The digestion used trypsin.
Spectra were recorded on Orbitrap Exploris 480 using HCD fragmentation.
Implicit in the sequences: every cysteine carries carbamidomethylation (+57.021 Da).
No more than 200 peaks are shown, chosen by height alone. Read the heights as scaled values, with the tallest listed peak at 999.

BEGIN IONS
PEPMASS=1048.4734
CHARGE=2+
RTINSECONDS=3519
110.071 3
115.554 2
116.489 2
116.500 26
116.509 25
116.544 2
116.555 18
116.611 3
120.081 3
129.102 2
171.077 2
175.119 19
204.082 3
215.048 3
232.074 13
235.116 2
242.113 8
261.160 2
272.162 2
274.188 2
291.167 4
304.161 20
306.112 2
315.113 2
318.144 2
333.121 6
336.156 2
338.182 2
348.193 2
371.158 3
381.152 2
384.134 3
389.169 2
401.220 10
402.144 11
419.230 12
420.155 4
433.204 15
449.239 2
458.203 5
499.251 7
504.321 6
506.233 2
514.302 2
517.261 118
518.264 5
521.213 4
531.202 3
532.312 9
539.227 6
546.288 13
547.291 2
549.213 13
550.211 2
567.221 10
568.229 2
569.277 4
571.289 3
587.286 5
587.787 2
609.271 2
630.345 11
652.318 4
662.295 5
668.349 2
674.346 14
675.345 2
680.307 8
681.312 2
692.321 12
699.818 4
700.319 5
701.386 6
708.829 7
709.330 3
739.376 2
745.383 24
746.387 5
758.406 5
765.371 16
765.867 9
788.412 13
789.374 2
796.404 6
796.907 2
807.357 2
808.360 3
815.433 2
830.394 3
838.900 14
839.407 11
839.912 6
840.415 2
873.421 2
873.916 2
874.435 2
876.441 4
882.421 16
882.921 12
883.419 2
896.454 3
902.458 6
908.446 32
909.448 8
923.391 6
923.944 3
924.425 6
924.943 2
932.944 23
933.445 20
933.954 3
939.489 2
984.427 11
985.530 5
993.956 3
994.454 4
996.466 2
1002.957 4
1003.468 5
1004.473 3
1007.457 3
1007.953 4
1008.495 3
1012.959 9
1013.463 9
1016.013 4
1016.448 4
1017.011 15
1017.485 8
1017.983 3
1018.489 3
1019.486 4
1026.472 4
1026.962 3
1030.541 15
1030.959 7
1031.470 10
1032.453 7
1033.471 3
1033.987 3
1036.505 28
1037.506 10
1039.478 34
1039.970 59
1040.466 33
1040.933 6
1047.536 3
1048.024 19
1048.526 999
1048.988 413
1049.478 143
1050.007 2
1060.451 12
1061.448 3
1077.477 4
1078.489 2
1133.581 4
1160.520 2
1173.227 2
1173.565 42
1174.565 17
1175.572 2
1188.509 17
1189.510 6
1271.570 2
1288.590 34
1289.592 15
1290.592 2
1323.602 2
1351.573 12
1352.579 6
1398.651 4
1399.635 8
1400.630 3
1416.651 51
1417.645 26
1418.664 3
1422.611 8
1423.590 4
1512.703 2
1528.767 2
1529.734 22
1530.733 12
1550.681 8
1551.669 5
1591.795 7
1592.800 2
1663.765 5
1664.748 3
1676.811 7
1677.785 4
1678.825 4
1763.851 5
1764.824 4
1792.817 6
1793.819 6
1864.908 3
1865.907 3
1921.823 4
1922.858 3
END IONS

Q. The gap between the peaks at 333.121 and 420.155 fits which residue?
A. The gap is 87.034, which matches serine (S), residue mass 87.032.

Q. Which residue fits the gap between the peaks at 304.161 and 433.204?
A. The gap amounts to 129.043; the matching residue is glutamate (E) at residue mass 129.043.

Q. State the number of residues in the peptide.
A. Its length is 17 residues.

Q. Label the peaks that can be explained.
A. 175.119 -> y_1 +R, 304.161 -> y_2 +E, 433.204 -> y_3 +E, 546.288 -> y_4 +L, 674.346 -> y_5 +Q, 745.383 -> y_6 +A, 908.446 -> y_7 +Y, 1036.505 -> y_8 +Q, 1173.565 -> y_9 +H, 587.286 -> y_9++, 1288.590 -> y_10 +D, 1416.651 -> y_11 +Q, 708.829 -> y_11++, 1529.734 -> y_12 +I, 765.371 -> y_12++, 1676.811 -> y_13 +F, 838.900 -> y_13++, 882.421 -> y_14++ +S, 932.944 -> y_15++ +T, 1012.959 -> y_16++ +C, 232.074 -> b_2 +AC, 333.121 -> b_3 +T, 420.155 -> b_4 +S, 567.221 -> b_5 +F, 680.307 -> b_6 +I, 808.360 -> b_7 +Q, 923.391 -> b_8 +D, 1060.451 -> b_9 +H, 1188.509 -> b_10 +Q, 1351.573 -> b_11 +Y, 1422.611 -> b_12 +A, 1550.681 -> b_13 +Q, 1663.765 -> b_14 +L, 1921.823 -> b_16 +EE, 1019.486 -> y_8-NH3, 1271.570 -> y_10-NH3, 1398.651 -> y_11-H2O, 1399.635 -> y_11-NH3, 699.818 -> y_11-H2O++, 700.319 -> y_11-NH3++, 1512.703 -> y_12-NH3, 830.394 -> y_13-NH3++, 873.421 -> y_14-H2O++, 923.944 -> y_15-H2O++, 924.425 -> y_15-NH3++, 315.113 -> b_3-H2O, 402.144 -> b_4-H2O, 549.213 -> b_5-H2O, 662.295 -> b_6-H2O, 204.082 -> a_2, 539.227 -> a_5, 1032.453 -> a_9, 1160.520 -> a_10, 1039.478 -> precursor-H2O++, 1039.970 -> precursor-NH3++, 261.160 -> internal FI, 318.144 -> internal TSF-H2O, 336.156 -> internal TSF, 348.193 -> internal SFI, 381.152 -> internal QDH, 449.239 -> internal TSFI, 110.071 -> imm(H), 120.081 -> imm(F), 547.291 -> y_4 13C, 550.211 -> b_5-H2O 13C, 568.229 -> b_5 13C, 587.787 -> y_9++ 13C, 675.345 -> y_5 13C, 681.312 -> b_6 13C, 709.330 -> y_11++ 13C, 746.387 -> y_6 13C, 765.867 -> y_12++ 13C, 839.407 -> y_13++ 13C, 839.912 -> y_13++ 13C2, 840.415 -> y_13++ 13C3, 873.916 -> y_14-H2O++ 13C, 882.921 -> y_14++ 13C, 883.419 -> y_14++ 13C2, 909.448 -> y_7 13C, 933.445 -> y_15++ 13C, 933.954 -> y_15++ 13C2, 1013.463 -> y_16++ 13C, 1037.506 -> y_8 13C, 1040.466 -> precursor-NH3++ 13C, 1061.448 -> b_9 13C, 1174.565 -> y_9 13C, 1175.572 -> y_9 13C2, 1189.510 -> b_10 13C, 1289.592 -> y_10 13C, 1290.592 -> y_10 13C2, 1352.579 -> b_11 13C, 1400.630 -> y_11-NH3 13C, 1417.645 -> y_11 13C, 1530.733 -> y_12 13C

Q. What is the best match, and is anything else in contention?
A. ACTSFIQDHQYAQLEER [0.90]

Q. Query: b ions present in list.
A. b2, b3, b4, b5, b6, b7, b8, b9, b10, b11, b12, b13, b14 and b16.

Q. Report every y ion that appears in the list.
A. y1, y2, y3, y4, y5, y6, y7, y8, y9, y10, y11, y12, y13, y14, y15 and y16.